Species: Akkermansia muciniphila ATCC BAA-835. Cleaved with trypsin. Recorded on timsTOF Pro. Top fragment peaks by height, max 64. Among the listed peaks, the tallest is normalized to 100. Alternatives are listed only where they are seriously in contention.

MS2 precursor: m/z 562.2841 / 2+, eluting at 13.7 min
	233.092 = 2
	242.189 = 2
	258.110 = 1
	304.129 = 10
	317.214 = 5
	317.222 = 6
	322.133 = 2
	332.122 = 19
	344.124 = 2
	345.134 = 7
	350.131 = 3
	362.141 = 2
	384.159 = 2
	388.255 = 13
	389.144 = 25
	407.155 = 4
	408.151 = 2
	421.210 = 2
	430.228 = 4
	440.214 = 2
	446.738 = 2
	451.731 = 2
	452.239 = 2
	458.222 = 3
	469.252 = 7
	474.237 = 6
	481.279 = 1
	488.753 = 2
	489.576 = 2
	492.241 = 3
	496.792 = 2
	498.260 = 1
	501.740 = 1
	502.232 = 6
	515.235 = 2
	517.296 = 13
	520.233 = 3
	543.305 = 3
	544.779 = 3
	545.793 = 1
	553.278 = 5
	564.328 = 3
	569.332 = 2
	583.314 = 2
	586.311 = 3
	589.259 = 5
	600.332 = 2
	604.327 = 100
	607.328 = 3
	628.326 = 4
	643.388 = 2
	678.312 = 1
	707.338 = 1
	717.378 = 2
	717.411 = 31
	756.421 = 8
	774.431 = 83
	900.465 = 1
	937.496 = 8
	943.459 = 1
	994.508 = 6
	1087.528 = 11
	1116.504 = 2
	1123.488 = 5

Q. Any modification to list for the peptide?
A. No, none.

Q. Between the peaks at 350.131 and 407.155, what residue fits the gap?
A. A gap of 57.024 fits glycine (G), residue mass 57.021.

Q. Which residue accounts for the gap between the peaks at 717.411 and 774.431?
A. The spacing comes out at 57.020. That corresponds to glycine (G), residue mass 57.021.

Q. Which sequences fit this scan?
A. EGYGLSEAGIK
Confidence in the match: firm, 99%
Other contenders: none

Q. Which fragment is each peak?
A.
604.327	y6
774.431	y8
717.411	y7
389.144	b4-18
332.122	b3-18
388.255	y4
517.296	y5
937.496	y9
756.421	y8-18
469.252	y9^2
994.508	y10
502.232	b5-18
553.278	precursor-18^2
589.259	b6-18
407.155	b4
586.311	y6-18
492.241	a5
520.233	b5
350.131	b3
421.210	internal YGLS
488.753	y10-18^2
258.110	internal EAG